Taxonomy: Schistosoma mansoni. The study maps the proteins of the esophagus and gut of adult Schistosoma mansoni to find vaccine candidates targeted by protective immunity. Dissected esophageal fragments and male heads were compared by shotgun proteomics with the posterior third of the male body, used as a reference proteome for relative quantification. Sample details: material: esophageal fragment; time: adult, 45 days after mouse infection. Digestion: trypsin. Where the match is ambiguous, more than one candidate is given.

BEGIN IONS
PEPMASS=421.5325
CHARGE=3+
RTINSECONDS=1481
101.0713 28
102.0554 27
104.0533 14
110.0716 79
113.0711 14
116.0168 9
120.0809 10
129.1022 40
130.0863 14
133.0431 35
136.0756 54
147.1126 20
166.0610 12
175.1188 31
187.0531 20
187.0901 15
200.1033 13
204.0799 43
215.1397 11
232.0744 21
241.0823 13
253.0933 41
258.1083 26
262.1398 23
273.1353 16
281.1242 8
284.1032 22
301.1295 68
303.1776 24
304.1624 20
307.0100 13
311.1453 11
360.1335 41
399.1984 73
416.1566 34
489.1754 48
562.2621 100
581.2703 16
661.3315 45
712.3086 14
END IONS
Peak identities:
imm(Q) 101.0713
imm(E) 102.0554
imm(H) 110.0716
y1-H2O 129.1022
y1-NH3 130.0863
a1 133.0431
imm(Y) 136.0756
y1 147.1126
y3^2 200.1033
a2 204.0799
b2 232.0744
internal-HD 253.0933
internal-QE 258.1083
y2 262.1398
internal-YH-CO 273.1353
internal-YH 301.1295
b3 360.1335
y3 399.1984
internal-YHD 416.1566
b4 489.1754
y4 562.2621
y5 661.3315
Rank 1: C(+57.02)AQELVYHDK
Probability: 99%
Mods: carbamidomethylation on C1 | Molecular formula: C54H83N15O18S | Theoretical neutral mass: 1261.5761 Da | Share of listed intensity explained: 76% | Cleavages seen: 8 of 9 | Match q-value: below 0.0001 | Measured neutral mass: 1261.576 Da | Order not fixed by the main ion series: C1-A2